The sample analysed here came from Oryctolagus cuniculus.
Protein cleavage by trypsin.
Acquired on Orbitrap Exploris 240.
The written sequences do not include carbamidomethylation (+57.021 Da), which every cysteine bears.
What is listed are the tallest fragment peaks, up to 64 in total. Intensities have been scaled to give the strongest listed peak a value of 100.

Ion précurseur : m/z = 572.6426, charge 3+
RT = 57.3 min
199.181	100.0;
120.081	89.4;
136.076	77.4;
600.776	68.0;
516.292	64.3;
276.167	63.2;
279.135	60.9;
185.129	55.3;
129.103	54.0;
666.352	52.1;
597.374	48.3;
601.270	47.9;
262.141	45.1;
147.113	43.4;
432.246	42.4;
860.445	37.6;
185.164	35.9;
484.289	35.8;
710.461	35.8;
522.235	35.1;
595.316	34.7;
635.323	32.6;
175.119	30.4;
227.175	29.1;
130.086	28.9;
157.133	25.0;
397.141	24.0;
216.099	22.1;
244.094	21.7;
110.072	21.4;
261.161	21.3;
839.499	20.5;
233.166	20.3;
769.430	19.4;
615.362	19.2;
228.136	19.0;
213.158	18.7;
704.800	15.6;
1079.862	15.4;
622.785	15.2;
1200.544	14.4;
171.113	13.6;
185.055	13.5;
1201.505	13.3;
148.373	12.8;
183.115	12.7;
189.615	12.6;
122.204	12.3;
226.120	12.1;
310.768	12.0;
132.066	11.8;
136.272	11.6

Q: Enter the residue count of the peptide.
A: The peptide is 14 residues long.

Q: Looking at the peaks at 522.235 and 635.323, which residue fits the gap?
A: A difference of 113.088 is observed; it matches leucine or isoleucine (L/I), residue mass 113.084.

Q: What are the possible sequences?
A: IRVDILENQLMDTR - 0.99

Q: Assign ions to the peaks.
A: 276.167 [y2], 597.374 [b5], 484.289 [b4], 710.461 [b6], 522.235 [y4], 635.323 [y5], 175.119 [y1], 839.499 [b7]

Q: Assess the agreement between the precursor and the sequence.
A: Theoretical m/z 572.6418; mass error +1.4 ppm.

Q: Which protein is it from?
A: Glutathione S-transferase (GSTM2, G1TNI4), residues 95 to 108.